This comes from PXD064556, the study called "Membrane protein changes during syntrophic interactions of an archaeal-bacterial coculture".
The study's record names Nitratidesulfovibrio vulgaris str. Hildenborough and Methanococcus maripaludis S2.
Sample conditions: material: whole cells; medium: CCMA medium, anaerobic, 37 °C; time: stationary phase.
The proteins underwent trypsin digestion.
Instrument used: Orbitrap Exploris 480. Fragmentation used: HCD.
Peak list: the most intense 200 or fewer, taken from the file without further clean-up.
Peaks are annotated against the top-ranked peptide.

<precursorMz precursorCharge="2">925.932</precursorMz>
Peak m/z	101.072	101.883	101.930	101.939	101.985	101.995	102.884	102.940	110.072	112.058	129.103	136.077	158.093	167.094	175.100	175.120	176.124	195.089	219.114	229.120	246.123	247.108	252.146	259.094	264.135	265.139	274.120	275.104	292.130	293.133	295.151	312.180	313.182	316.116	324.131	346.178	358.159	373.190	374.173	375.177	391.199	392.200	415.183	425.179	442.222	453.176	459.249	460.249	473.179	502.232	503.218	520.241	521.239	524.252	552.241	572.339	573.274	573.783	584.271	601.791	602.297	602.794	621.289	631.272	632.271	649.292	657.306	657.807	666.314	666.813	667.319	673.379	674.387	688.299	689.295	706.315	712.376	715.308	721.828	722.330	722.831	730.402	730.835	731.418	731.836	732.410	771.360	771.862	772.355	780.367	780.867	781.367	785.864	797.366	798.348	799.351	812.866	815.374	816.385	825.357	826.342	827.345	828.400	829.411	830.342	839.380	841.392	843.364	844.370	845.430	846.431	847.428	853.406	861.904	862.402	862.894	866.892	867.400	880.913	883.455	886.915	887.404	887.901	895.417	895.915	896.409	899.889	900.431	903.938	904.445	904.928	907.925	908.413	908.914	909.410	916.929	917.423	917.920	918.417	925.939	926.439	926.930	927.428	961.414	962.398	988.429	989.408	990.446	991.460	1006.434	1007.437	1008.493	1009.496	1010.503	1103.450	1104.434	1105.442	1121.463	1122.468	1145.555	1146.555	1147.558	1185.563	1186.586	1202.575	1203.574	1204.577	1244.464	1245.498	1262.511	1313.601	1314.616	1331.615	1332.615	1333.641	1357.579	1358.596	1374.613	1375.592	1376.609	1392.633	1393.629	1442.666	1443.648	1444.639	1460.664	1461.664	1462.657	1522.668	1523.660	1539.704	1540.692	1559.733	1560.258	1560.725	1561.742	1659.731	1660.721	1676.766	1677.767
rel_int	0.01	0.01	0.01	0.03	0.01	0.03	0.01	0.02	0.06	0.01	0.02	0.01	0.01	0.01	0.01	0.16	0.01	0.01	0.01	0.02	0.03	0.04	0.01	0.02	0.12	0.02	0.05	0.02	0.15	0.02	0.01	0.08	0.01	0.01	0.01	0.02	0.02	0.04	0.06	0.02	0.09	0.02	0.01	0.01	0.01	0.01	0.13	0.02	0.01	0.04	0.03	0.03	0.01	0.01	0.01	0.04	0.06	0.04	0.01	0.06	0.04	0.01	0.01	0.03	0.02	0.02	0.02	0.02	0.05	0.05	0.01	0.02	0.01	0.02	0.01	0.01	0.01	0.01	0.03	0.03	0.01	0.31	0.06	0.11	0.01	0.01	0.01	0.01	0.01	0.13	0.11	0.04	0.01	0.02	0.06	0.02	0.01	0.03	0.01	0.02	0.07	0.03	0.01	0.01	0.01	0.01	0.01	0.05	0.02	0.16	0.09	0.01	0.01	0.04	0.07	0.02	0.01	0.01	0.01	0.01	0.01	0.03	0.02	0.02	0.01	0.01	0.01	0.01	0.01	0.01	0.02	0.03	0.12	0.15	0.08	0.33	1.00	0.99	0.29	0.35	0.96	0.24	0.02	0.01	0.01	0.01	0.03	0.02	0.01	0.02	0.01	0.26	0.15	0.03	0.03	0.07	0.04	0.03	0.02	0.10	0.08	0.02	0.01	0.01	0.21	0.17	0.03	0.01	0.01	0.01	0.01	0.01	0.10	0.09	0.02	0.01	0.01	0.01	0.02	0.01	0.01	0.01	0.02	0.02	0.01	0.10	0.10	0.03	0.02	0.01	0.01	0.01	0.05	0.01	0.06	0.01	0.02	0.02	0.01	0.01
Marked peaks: 175.120 y1 +R; 312.180 y2 +H; 459.249 y3 +F; 572.339 y4 +I; 673.379 y5 +T; 730.402 y6 +G; 845.430 y7 +D; 1008.493 y8 +Y; 1145.555 y9 +H; 573.274 y9(2+); 1202.575 y10 +G; 601.791 y10(2+); 1331.615 y11 +E; 666.314 y11(2+); 1460.664 y12 +E; 730.835 y12(2+); 1559.733 y13 +V; 780.367 y13(2+); 861.904 y14(2+) +Y; 292.130 b2 +QY; 391.199 b3 +V; 520.241 b4 +E; 649.292 b5 +E; 706.315 b6 +G; 843.364 b7 +H; 1006.434 b8 +Y; 1121.463 b9 +D; 158.093 y1-NH3; 295.151 y2-NH3; 442.222 y3-NH3; 828.400 y7-NH3; 1185.563 y10-NH3; 1313.601 y11-H2O; 657.306 y11-H2O(2+); 1442.666 y12-H2O; 1443.648 y12-NH3; 721.828 y12-H2O(2+); 771.360 y13-H2O(2+); 771.862 y13-NH3(2+); 274.120 b2-H2O; 275.104 b2-NH3; 373.190 b3-H2O; 374.173 b3-NH3; 502.232 b4-H2O; 503.218 b4-NH3; 631.272 b5-H2O; 688.299 b6-H2O; 825.357 b7-H2O; 826.342 b7-NH3; 988.429 b8-H2O; 989.408 b8-NH3; 1103.450 b9-H2O; 1104.434 b9-NH3; 1262.511 b11-NH3; 1374.613 b12-H2O; 1375.592 b12-NH3; 1522.668 b13-NH3; 1659.731 b14-NH3; 101.072 a1; 264.135 a2; 621.289 a5; 815.374 a7; 916.929 precursor-H2O(2+); 917.423 precursor-NH3(2+); 167.094 internal-GH-CO; 195.089 internal-GH; 229.120 internal-VE; 259.094 internal-EE; 316.116 internal-EEG; 324.131 internal-EGH; 415.183 internal-VEEG; 453.176 internal-EEGH; 473.179 internal-GHYD; 110.072 immonium H; 136.077 immonium Y; 176.124 y1 isotope; 265.139 a2 isotope; 293.133 b2 isotope; 313.182 y2 isotope; 375.177 b3-NH3 isotope; 392.200 b3 isotope; 460.249 y3 isotope; 521.239 b4 isotope; 602.297 y10(2+) isotope; 602.794 y10(2+) 2nd isotope; 632.271 b5-H2O isotope; 657.807 y11-H2O(2+) isotope; 666.813 y11(2+) isotope; 667.319 y11(2+) 2nd isotope; 674.387 y5 isotope; 722.330 y12-H2O(2+) isotope; 722.831 y12-H2O(2+) 2nd isotope; 780.867 y13(2+) isotope; 781.367 y13(2+) 2nd isotope; 827.345 b7-NH3 isotope; 844.370 b7 isotope; 846.431 y7 isotope; 847.428 y7 2nd isotope; 862.402 y14(2+) isotope; 917.920 precursor-NH3(2+) isotope; 918.417 precursor-NH3(2+) 2nd isotope; 1007.437 b8 isotope; 1009.496 y8 isotope; 1010.503 y8 2nd isotope; 1105.442 b9-NH3 isotope; 1122.468 b9 isotope; 1146.555 y9 isotope; 1147.558 y9 2nd isotope; 1203.574 y10 isotope; 1204.577 y10 2nd isotope; 1332.615 y11 isotope; 1444.639 y12-NH3 isotope; 1461.664 y12 isotope; 1462.657 y12 2nd isotope; 1523.660 b13-NH3 isotope; 1560.725 y13 isotope; 1561.742 y13 2nd isotope; 1660.721 b14-NH3 isotope
Leading candidate: QYVEEGHYDGTIFHR
Match confidence: firm, 99%
Mods: none
Elemental formula: C83H115N23O26
Theoretical neutral mass: 1849.8384 Da
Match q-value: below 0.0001
Protein: Peptidyl-prolyl cis-trans isomerase (ppiB-2, Q72AW7)
Precursor neutral mass: 1849.849 Da